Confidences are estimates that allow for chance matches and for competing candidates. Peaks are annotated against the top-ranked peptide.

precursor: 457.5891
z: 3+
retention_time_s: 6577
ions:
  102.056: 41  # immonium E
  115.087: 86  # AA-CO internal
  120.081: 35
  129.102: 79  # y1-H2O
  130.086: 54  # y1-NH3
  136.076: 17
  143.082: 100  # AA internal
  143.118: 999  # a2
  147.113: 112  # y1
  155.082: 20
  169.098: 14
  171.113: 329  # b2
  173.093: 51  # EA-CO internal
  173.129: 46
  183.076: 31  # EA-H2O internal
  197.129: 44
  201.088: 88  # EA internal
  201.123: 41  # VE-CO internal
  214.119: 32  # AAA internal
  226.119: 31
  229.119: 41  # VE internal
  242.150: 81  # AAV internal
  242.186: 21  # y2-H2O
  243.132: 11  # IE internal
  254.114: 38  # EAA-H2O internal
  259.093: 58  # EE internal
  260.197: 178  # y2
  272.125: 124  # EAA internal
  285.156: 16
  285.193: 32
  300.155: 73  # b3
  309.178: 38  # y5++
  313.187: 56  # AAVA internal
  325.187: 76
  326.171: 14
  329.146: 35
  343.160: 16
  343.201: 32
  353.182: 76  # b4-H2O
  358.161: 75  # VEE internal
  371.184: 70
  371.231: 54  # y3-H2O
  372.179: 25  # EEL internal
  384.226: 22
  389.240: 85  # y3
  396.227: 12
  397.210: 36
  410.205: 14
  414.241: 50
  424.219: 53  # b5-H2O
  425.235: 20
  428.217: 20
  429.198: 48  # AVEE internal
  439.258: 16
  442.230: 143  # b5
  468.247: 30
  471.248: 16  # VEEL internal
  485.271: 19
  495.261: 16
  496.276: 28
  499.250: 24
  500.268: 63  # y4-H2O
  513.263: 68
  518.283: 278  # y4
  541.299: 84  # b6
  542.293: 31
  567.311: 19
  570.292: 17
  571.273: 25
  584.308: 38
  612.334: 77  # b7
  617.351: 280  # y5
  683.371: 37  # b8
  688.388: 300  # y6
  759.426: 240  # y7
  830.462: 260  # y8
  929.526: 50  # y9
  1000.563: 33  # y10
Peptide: GIEAAVAAAVEELK
Estimated probability: 99%
PTMs: none; Molecular formula: C60H103N15O21; Monoisotopic mass: 1369.7453 Da; Share of listed intensity explained: 83%; Bonds covered: 12 of 13; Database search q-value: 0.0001; Observed mass: 1369.745 Da

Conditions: The proteins underwent trypsin digestion.